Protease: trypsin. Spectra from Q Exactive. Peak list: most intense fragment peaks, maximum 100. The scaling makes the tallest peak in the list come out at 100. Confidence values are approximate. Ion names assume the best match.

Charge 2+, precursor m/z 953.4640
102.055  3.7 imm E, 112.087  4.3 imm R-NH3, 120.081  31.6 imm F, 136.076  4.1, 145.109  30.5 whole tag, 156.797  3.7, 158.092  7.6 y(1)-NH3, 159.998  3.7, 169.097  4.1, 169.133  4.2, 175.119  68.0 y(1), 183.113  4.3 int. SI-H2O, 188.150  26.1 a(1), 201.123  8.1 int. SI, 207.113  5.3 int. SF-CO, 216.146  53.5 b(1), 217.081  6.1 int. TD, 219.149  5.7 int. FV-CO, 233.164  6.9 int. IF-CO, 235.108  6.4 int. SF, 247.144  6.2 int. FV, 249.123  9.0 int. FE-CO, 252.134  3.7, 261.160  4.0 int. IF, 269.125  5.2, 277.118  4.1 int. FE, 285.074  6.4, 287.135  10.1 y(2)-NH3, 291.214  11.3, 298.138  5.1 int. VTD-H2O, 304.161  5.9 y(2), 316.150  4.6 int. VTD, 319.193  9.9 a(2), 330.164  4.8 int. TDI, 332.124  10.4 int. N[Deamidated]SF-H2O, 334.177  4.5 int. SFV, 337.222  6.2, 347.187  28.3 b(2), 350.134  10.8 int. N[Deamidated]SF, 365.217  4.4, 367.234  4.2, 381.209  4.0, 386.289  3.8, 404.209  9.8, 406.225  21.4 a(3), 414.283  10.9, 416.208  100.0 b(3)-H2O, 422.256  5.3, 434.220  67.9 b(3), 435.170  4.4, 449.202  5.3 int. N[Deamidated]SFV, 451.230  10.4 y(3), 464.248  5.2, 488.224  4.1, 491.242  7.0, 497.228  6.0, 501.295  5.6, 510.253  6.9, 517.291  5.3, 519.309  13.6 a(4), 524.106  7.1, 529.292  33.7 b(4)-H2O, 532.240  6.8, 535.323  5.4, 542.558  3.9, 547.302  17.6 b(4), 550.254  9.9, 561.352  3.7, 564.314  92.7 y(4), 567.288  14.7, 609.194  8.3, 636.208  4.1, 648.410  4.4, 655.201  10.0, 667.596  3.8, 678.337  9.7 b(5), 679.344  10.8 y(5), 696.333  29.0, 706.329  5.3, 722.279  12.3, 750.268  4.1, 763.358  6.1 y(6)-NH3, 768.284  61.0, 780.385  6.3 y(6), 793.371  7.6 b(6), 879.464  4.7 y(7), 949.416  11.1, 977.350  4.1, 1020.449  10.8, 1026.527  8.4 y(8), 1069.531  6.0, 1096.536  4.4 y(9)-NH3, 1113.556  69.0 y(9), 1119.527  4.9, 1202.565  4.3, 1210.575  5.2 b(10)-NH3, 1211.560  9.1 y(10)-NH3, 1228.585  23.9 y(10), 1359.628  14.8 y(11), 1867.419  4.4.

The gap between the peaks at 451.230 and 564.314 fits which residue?
Gap of 113.084 observed, consistent with residue mass 113.084 for leucine or isoleucine (L/I).

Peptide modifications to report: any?
Yes, record an iTRAQ 4-plex tag on the N-terminus and deamidation on N6.

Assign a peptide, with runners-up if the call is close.
[iTRAQ4plex]-AMSIMN[Deamidated]SFVTDIFER
Certainty: very high, 99%

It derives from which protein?
Histone H2B type 1-A (H2bc1, P70696), residues 60 to 74.